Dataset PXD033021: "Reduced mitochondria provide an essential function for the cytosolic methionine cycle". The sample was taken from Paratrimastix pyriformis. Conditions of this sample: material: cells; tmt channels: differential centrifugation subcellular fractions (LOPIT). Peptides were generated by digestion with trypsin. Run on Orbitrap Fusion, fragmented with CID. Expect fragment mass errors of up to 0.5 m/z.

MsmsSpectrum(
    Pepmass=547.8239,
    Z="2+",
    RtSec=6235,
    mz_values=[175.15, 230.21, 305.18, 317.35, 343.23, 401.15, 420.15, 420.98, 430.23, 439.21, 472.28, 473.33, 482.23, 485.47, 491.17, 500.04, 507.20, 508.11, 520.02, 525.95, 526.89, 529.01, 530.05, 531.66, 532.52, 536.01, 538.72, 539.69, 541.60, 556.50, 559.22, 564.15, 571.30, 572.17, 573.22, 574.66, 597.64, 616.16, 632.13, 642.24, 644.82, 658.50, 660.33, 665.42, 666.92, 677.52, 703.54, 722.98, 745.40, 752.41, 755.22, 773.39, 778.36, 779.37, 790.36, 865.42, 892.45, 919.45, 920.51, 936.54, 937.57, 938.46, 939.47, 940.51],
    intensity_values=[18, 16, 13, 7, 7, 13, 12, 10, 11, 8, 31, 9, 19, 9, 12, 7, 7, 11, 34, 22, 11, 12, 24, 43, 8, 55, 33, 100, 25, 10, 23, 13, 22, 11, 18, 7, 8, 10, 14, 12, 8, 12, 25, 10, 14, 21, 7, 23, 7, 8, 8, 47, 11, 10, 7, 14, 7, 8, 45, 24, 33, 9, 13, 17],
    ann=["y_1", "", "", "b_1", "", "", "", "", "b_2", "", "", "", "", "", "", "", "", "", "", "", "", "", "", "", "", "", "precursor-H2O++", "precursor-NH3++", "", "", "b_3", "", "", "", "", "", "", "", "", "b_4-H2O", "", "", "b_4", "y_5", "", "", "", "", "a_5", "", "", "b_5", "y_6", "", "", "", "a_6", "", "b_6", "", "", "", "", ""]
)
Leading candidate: [TMT6plex]-SLETLFR
Posterior probability: 90%
Also possible: [TMT6plex]-ISETLFR [5%]
The evidence is split between these peptides.
Calculated monoisotopic mass: 1093.6334 Da; Error: -0.2 ppm; Share of listed intensity explained: 32%; Backbone bonds with an ion: 6 of 6; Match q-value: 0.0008; Precursor neutral mass: 1093.633 Da; Residues the ladder does not order: none